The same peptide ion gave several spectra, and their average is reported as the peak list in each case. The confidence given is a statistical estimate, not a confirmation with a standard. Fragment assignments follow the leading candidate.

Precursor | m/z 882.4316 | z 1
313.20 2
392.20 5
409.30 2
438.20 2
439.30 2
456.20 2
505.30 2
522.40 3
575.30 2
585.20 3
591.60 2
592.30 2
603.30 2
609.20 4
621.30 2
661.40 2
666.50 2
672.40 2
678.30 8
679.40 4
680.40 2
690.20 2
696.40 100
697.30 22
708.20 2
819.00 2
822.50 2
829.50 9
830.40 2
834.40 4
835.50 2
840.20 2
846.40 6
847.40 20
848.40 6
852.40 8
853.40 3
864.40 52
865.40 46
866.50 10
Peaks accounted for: 696.40 = y6; 603.30 = b6-18; 864.40 = p-18; 697.30 = y6 isotope
Proposed sequence: GESSLFSR, secure, 99%
PTMs: none
Chemical formula: C37H59N11O14
Calculated monoisotopic mass: 881.4243 Da
Share of listed intensity explained: 50%
Species: Escherichia coli
Order not fixed by the main ion series: G1-E2, S3-R8

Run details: The sample derives from Escherichia coli. Dissociation method: CID. Fragment m/z values are accurate only to about 0.5.